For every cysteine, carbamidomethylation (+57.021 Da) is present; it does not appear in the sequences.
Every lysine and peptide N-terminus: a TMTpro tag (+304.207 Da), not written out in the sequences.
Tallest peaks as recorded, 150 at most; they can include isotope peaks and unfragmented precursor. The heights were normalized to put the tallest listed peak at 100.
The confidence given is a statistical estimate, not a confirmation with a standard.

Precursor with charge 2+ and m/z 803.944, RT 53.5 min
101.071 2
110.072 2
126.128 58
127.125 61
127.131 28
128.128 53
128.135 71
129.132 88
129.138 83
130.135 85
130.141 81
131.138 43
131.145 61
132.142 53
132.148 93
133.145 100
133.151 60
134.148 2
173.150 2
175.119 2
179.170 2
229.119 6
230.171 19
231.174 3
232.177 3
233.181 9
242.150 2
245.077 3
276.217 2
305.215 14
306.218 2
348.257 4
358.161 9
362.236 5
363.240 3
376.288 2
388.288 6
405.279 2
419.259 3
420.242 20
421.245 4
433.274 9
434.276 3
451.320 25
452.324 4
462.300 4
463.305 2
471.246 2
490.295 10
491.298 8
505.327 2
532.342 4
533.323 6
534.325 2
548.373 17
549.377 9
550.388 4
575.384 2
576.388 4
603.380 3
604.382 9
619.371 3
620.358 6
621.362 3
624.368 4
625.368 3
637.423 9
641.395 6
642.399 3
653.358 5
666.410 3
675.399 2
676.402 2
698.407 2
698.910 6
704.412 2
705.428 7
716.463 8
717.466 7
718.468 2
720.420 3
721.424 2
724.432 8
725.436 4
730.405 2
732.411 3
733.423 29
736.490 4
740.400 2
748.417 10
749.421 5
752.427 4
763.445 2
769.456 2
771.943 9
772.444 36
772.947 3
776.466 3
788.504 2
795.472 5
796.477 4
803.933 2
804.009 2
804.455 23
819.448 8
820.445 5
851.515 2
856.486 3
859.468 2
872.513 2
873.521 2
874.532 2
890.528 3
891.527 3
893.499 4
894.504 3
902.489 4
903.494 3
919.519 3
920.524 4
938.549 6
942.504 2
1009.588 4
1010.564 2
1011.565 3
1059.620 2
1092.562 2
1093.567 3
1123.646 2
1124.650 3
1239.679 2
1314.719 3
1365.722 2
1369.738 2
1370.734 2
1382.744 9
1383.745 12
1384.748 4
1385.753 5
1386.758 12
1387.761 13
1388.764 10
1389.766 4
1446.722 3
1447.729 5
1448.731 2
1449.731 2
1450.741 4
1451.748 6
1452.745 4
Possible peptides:
* DLSQAM[+15.9949]W[+3.9949]K - 90%
PTMs: oxidation on M6 and oxidation to kynurenine on W7
Monoisotopic mass: 1605.8682 Da
Explained intensity: 71%
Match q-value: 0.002
Species: Homo sapiens
Order not shown by the fragments: none
Peaks accounted for: 133.145 -> tag reporter, 132.148 -> tag reporter, 129.132 -> tag reporter, 130.135 -> tag reporter, 129.138 -> tag reporter, 130.141 -> tag reporter, 128.135 -> tag reporter, 131.145 -> tag reporter, 127.125 -> tag reporter, 133.151 -> tag reporter, 126.128 -> tag reporter, 132.142 -> tag reporter, 128.128 -> tag reporter, 131.138 -> tag reporter, 127.131 -> tag reporter, 451.320 -> y1, 420.242 -> b1, 305.215 -> intact tag, 748.417 -> b4, 771.943 -> p-CH4SO++, 819.448 -> b5, 724.432 -> y3-CH4SO, 620.358 -> b3, 641.395 -> y2, 533.323 -> b2, 749.421 -> b4 isotope, 795.472 -> y4-CH4SO, 820.445 -> b5 isotope, 725.436 -> y3-CH4SO isotope, 796.477 -> y4-CH4SO isotope, 624.368 -> y2-NH3, 452.324 -> y1 isotope, 902.489 -> b6-CH4SO, 421.245 -> b1 isotope, 903.494 -> b6-CH4SO isotope, 642.399 -> y2 isotope, 625.368 -> y2-NH3 isotope, 1011.565 -> y6-CH4SO isotope, 720.420 -> a4, 1093.567 -> b7-CH4SO isotope, 621.362 -> b3 isotope, 1124.650 -> y7-CH4SO isotope, 1123.646 -> y7-CH4SO, 101.071 -> imm(Q), 1010.564 -> y6-CH4SO, 134.148 -> tag reporter, 505.327 -> a2, 1092.562 -> b7-CH4SO, 534.325 -> b2 isotope, 306.218 -> intact tag isotope, 730.405 -> b4-H2O, 721.424 -> a4 isotope, 859.468 -> y4

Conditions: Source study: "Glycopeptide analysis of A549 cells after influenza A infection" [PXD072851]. Sample conditions: organism: Homo sapiens; influenza A virus; strain: A549; material: cells; fraction: F13. Cleaved with trypsin. Acquired with HCD fragmentation.